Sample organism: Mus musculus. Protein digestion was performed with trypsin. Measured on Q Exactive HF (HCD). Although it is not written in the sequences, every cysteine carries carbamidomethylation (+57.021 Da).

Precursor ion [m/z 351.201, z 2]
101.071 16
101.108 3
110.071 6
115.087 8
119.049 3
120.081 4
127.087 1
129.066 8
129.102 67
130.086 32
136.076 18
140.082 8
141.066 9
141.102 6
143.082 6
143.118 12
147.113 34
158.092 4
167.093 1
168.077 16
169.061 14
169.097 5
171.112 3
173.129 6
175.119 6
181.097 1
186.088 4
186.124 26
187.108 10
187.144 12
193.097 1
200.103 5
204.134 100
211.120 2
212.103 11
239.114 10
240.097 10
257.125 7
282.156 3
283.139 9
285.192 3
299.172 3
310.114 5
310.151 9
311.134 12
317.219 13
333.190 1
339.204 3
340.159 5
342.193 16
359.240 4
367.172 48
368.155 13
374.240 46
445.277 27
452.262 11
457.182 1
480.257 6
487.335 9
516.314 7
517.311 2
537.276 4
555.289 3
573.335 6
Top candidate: QGAAGIGK
Reliability: 0.99
Not ruled out: -
Elemental formula: C29H52N10O10; Calculated mass: 700.3868 Da; Explained intensity: 79%; Bonds covered: 7 of 7; Measured neutral mass: 700.387 Da; Cleavage: one end was not made by the enzyme; Stretches of unproven order: none
Peak annotations: 204.13 -> y2, 129.10 -> y1-H2O, 367.17 -> b5-H2O, 374.24 -> y4, 147.11 -> y1, 130.09 -> y1-NH3, 445.28 -> y5, 186.12 -> y2-H2O, 342.19 -> prec-H2O²⁺, 168.08 -> b2-H2O, 101.07 -> a1, 169.06 -> b2-NH3, 368.16 -> b5-NH3, 317.22 -> y3, 143.12 -> internal-GI-CO, 311.13 -> b4-NH3, 240.10 -> b3-NH3, 187.11 -> y2-NH3, 239.11 -> b3-H2O, 310.15 -> b4-H2O, 115.09 -> internal-AA-CO, 129.07 -> internal-GA, 257.13 -> b3, 516.31 -> y6, 573.34 -> y7, 143.08 -> internal-AA, 480.26 -> b6-H2O, 200.10 -> internal-GAA, 186.09 -> b2, 158.09 -> a2, 537.28 -> b7-H2O, 555.29 -> b7, 299.17 -> internal-AGIG, 101.11 -> imm. K, 171.11 -> internal-GI